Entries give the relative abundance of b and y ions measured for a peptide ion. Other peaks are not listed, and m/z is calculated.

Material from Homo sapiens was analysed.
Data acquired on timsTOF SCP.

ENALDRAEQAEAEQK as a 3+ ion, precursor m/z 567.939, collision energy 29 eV
244.093 99 b(2)
315.130 38 b(3)
402.198 40 y(7)++
475.251 56 y(4)
502.238 100 y(9)++
514.244 62 b(9)++
543.241 52 b(5)
604.294 43 y(5)
637.802 72 y(11)++
675.331 22 y(6)
694.344 83 y(12)++
699.342 7 b(6)
729.863 89 y(13)++
786.884 61 y(14)++
1027.480 18 b(9)

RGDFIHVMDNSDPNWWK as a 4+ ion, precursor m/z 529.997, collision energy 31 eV
329.157 45 b(3)
333.192 52 y(2)
363.688 100 b(6)++
365.687 85 y(5)++
413.222 94 b(7)++
476.225 22 b(4)
536.256 90 b(9)++
589.309 61 b(5)
726.368 64 b(6)
730.367 72 y(5)
825.437 38 b(7)
845.394 54 y(6)

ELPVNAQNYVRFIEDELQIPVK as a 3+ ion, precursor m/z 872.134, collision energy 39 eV
340.187 47 b(3)
343.234 85 y(3)
439.255 57 b(4)
471.269 45 y(8)++
584.377 32 y(5)
624.335 60 b(6)
743.917 67 y(12)++
752.394 28 b(7)
772.915 100 b(13)++
826.503 37 y(7)
874.983 48 y(14)++
932.004 59 y(15)++
996.033 75 y(16)++
1070.573 31 y(9)
1088.573 60 y(18)++
1183.657 44 y(10)

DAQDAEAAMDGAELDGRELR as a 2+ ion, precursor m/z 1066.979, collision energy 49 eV
501.194 97 b(5)
630.368 68 y(5)
701.274 30 b(7)
772.311 77 b(8)
903.351 35 b(9)
1018.378 100 b(10)